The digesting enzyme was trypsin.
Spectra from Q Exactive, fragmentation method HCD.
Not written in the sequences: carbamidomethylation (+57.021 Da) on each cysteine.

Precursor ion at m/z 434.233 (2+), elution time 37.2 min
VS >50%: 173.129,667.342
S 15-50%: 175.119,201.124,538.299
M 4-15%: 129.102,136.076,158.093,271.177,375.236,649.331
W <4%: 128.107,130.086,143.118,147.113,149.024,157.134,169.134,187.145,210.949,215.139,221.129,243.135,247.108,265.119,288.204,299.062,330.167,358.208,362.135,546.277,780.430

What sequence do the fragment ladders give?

Precursor m/z 434.233 at 2+ works out to 866.451 Da neutral mass.

y fragments, read from the C-terminus, starting with one water and one proton (19.018):
y1 175.119: +156.101 = R
y2 288.204: +113.085 = L/I
y3 375.236: +87.032 = S
y4 538.299: +163.063 = Y
y5 667.342: +129.043 = E
y6 780.430: +113.088 = L/I
Going from the last y ion to the whole peptide (MH+): 87.03 = S

From a start of one proton (1.007), the b ions read from the N-terminal end:
b2 201.124: +200.117 = maybe L/I + S, or T + V; order not shown
b3 330.167: +129.043 = E

Matched peptide: SLEYSLR. Calculated mass: 866.450 Da. The ladders do not distinguish L from I.

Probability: 99%
Ion assignments: 136.076 immonium Y, 158.093 y1-NH3, 173.129 a2, 175.119 y1, 201.124 b2, 215.139 int LE-CO, 243.135 int LE, 271.177 y2-NH3, 288.204 y2, 330.167 b3, 358.208 y3-NH3, 375.236 y3, 538.299 y4, 649.331 y5-H2O, 667.342 y5, 780.430 y6